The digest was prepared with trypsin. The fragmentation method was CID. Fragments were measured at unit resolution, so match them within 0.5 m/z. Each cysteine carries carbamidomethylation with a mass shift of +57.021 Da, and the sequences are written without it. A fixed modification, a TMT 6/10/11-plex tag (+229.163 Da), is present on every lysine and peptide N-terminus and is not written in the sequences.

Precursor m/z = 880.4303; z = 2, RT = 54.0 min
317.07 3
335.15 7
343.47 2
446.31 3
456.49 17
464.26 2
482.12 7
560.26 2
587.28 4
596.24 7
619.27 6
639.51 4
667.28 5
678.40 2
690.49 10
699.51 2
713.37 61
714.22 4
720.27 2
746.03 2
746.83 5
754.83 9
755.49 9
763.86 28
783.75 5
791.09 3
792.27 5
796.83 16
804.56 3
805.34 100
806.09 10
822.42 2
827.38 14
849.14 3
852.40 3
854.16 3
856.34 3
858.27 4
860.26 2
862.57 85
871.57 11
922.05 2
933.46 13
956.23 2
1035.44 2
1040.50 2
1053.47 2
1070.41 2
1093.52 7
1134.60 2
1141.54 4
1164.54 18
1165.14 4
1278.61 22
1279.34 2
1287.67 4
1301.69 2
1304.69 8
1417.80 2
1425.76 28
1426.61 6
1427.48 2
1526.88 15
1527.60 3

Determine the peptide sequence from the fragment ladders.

A neutral mass of 1758.846 Da follows from the precursor at m/z 880.4303 with charge 2+.

y series read C-terminus first; origin at water plus a proton (19.018):
y(n) 335.15: +316.13 = a gap that may be C(+57.02) + R (this step gives no order)
y(n) 482.12: +146.97 = F
y(n) 596.24: +114.12 = N
y(n) 667.28: +71.04 = A
y(n) 827.38: +160.10 = C(+57.02)
y(n) 956.23: +128.85 = E
y(n) 1141.54: +185.31 = a gap that may be A + N, or G + Q (this step gives no order)
y(n) 1304.69: +163.15 = Y
Step from the last y ion to MH+: 455.16 = a gap that may be E + P, or L/I + L/I, after taking off the terminal +229.16 (this step gives no order)

The b-ion series, read from the N-terminus, with a start of 1.007 (one proton):
b2 456.49: +455.48 = a gap that may be E + P, or L/I + L/I, after taking off the terminal +229.16 (this step gives no order)
b3 619.27: +162.78 = Y
b4 690.49: +71.22 = A
b5 804.56: +114.07 = N
b6 933.46: +128.90 = E
b7 1093.52: +160.06 = C(+57.02)
b8 1164.54: +71.02 = A
b9 1278.61: +114.07 = N
b10 1425.76: +147.15 = F
b11 1526.88: +101.12 = T
What is left from the last b ion to MH+ less water: 214.96 = a gap that may be N + T, or Q + S (this step gives no order)

Reading, N- to C-terminus: [455.48]YANECANFT[214.96] (unresolved stretches are given as masses).

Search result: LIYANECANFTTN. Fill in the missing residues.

455.48 = (+229.16)-LI (calculated 455.331)
214.96 = TN (calculated 215.091)
Whole peptide: calculated 1758.845 Da, measured 1758.846.

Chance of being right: 99%
Peak assignments:
1425.76 → b10
1278.61 → b9
1164.54 → b8
456.49 → b2
1526.88 → b11
827.38 → y7
933.46 → b6
871.57 → precursor-18(2+)
690.49 → b4
1304.69 → y11
1093.52 → b7
596.24 → y5
335.15 → y3
482.12 → y4
1426.61 → b10 M+1
619.27 → b3
667.28 → y6
1141.54 → y10
317.07 → y3-18
804.56 → b5
956.23 → y8
1053.47 → y9-17